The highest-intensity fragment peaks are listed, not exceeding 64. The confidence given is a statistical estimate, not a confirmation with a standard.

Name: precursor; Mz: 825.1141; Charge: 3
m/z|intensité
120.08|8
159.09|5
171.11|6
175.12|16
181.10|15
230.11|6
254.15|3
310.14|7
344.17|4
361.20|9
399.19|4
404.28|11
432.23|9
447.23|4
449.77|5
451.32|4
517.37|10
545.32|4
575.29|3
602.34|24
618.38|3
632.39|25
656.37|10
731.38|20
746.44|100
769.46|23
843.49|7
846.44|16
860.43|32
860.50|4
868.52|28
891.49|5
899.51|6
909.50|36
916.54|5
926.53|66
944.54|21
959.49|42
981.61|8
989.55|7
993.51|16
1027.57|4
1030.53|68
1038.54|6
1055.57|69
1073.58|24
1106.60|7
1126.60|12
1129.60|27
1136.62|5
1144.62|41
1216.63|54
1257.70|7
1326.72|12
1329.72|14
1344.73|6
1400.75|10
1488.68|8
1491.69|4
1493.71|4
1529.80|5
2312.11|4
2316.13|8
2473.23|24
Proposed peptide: [TMTpro]-VIDNPTEALSVAVEEGLAWR
Estimated probability: 0.99
Modified residues: a TMTpro tag on the N-terminus
Formula: C104[13C]7H178N26[15N]2O35
Calculated mass: 2472.3185 Da
Precursor error: +0.8 ppm
Cleavages seen: 19 of 19
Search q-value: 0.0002
Neutral mass: 2472.320 Da
Order not fixed by the main ion series: none
Ion assignments: 159.09 -> imm W, 171.11 -> VA internal, 175.12 -> y1+, 344.17 -> y2-NH3+, 361.20 -> y2+, 399.19 -> PTEA internal, 404.28 -> b1+, 432.23 -> y3+, 517.37 -> b2+, 545.32 -> y4+, 602.34 -> y5+, 632.39 -> b3+, 731.38 -> y6+, 746.44 -> b4+, 843.49 -> b5+, 860.43 -> y7+, 916.54 -> a6+, 926.53 -> b6-H2O+, 944.54 -> b6+, 959.49 -> y8+, 1030.53 -> y9+, 1055.57 -> b7-H2O+, 1073.58 -> b7+, 1126.60 -> b8-H2O+, 1129.60 -> y10+, 1144.62 -> b8+, 1216.63 -> y11+, 1257.70 -> b9+, 1326.72 -> b10-H2O+, 1329.72 -> y12+, 1344.73 -> b10+, 1400.75 -> y13+, 1529.80 -> y14+

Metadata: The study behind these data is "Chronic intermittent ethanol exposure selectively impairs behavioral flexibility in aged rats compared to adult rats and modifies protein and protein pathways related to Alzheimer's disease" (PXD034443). The sample under study is from Rattus norvegicus. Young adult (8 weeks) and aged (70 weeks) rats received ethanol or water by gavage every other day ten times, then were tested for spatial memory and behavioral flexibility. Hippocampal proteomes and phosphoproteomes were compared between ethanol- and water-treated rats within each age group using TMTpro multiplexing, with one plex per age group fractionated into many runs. Experimental condition: material: hippocampus; time: aged (70 weeks old at start); tmt mix: ethanol gavage and water gavage rats; fraction: 24. The peptides result from digestion with trypsin. Measurements were performed with Q Exactive HF as the instrument.